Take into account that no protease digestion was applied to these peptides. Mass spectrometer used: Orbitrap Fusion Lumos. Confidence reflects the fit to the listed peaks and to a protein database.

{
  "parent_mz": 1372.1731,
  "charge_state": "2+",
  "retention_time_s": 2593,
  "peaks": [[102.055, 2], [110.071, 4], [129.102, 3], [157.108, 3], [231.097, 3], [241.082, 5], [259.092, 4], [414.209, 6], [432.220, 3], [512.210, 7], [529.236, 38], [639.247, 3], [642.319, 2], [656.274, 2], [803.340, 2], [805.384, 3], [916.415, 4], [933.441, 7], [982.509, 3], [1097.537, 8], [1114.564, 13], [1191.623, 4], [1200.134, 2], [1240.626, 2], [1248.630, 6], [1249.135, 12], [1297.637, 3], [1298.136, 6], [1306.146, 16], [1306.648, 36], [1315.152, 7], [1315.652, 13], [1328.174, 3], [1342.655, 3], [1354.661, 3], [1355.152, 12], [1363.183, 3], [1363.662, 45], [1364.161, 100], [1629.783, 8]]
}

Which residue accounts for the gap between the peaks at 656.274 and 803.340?
The two peaks differ by 147.066; this matches phenylalanine (F), residue mass 147.068.

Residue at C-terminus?
Asparagine (N).

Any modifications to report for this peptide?
The answer is no.

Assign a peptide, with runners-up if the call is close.
RQEDIYQPNSAVLDVVIFHRDDN (confidence 99%)

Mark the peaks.
E immonium	102.06
H immonium	110.07
b3+	414.21
b4-NH3+	512.21
b4+	529.24
y5-NH3+	639.25
b5+	642.32
y5+	656.27
y6+	803.34
b6+	805.38
b7+	933.44
y9-NH3+	1097.54
y9+	1114.56
b21++	1248.63
b21++ isotope	1249.14
b22-NH3++	1297.64
b22-NH3++ isotope	1298.14
b22++	1306.15
b22++ isotope	1306.65
parent-NH3++	1363.66
parent-NH3++ isotope	1364.16
b14+	1629.78

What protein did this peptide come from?
Allergen Cr-PI (LOC103514781, A0A1S4EI64), residues 991 to 1013.